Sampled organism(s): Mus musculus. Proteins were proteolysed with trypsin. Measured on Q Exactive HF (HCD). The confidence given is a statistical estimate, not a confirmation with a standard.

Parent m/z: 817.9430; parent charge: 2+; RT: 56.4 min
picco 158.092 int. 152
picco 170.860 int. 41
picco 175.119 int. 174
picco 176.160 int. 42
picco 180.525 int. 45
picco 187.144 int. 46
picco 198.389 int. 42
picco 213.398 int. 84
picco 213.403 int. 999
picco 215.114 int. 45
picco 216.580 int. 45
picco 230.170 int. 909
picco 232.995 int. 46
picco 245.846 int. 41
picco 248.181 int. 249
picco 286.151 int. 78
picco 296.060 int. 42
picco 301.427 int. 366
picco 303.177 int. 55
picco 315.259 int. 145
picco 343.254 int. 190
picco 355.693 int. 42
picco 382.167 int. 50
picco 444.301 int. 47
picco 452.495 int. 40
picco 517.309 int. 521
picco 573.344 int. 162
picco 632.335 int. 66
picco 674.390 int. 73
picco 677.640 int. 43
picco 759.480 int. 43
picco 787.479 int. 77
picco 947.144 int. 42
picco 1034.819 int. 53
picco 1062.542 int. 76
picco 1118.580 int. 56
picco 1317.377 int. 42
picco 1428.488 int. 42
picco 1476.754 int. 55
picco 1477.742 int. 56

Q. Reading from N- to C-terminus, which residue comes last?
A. Arginine, i.e. R.

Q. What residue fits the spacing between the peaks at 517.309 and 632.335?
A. The interval measures 115.026 and matches aspartate (D), residue mass 115.027.

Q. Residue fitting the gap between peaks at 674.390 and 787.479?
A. Observed 113.089, residue mass 113.084, matched to leucine or isoleucine (L/I).

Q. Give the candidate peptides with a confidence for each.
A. [+229.1629]-LTETLSEDTLAGR
Confidence: near certain, 99%

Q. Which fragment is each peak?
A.
158.09 y1-NH3
175.12 y1
215.11 y2-NH3
230.17 tag ion
286.15 y3-NH3
303.18 y3
315.26 a1
343.25 b1
444.30 b2
517.31 y5
573.34 b3
632.34 y6
674.39 b4
759.48 a5
787.48 b5
1062.54 y10
1118.58 b8